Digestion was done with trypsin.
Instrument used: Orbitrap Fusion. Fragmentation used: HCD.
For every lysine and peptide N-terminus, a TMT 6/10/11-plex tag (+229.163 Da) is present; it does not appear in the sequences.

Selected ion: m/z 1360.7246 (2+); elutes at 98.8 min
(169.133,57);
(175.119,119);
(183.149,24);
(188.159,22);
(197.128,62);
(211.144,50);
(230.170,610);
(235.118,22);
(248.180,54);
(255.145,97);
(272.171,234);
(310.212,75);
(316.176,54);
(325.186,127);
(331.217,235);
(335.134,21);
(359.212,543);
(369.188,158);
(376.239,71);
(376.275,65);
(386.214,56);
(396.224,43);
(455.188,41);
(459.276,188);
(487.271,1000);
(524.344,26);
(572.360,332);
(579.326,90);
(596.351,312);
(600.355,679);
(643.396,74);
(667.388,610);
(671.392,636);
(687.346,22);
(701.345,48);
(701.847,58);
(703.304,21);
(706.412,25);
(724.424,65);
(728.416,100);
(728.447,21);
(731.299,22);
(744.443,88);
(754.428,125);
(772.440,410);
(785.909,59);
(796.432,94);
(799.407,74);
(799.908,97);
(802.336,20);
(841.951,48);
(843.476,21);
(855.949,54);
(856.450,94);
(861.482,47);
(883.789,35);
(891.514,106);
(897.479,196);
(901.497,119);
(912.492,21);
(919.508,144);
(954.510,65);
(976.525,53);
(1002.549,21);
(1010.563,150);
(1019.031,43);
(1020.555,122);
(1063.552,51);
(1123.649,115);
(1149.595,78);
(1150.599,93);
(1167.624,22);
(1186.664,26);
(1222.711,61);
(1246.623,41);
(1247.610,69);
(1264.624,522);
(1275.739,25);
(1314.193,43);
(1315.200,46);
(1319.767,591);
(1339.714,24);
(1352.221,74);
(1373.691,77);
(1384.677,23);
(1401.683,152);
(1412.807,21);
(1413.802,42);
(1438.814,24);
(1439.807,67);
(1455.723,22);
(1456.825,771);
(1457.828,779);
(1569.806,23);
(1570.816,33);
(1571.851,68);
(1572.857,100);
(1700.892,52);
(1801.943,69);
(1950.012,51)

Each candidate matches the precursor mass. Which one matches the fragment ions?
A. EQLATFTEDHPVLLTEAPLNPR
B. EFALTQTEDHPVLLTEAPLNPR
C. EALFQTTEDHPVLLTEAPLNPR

EQLATFTEDHPVLLTEAPLNPR, listed as A. Matched b and y ions per candidate: 28 for A, 24 for B and 24 for C.

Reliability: 99%
Fragment annotation: PV-CO internal (169.133), y1 (175.119), PL-CO internal (183.149), PV internal (197.128), PL internal (211.144), whole tag (230.170), HP internal (235.118), y2-NH3 (255.145), y2 (272.171), PVL internal (310.212), PLN internal (325.186), a1 (331.217), b1 (359.212), y3-NH3 (369.188), y3 (386.214), APLN internal (396.224), a2 (459.276), b2 (487.271), PVLLT internal (524.344), a3 (572.360), y5-NH3 (579.326), y5 (596.351), b3 (600.355), a4 (643.396), y6 (667.388), b4 (671.392), a5 (744.443), b5-H2O (754.428), b5 (772.440), y7 (796.432), b12++ (799.407), b12++ 13C (799.908), y15-H2O++ (841.951), b13++ (855.949), b13++ 13C (856.450), a6 (891.514), y8 (897.479), b6-H2O (901.497), b14++ (912.492), b6 (919.508), b15-NH3++ (954.510), b7-H2O (1002.549), y9 (1010.563), b7 (1020.555), y10 (1123.649), b8 (1149.595), b8 13C (1150.599), y11 (1222.711), b9-H2O (1246.623), b9 (1264.624), y12 (1319.767), precursor-NH3++ (1352.221), a10 (1373.691), b10 (1401.683), y13-H2O (1438.814), y13-NH3 (1439.807), y13 (1456.825), y13 13C (1457.828), y14 (1571.851), y14 13C (1572.857), y15 (1700.892), y16 (1801.943)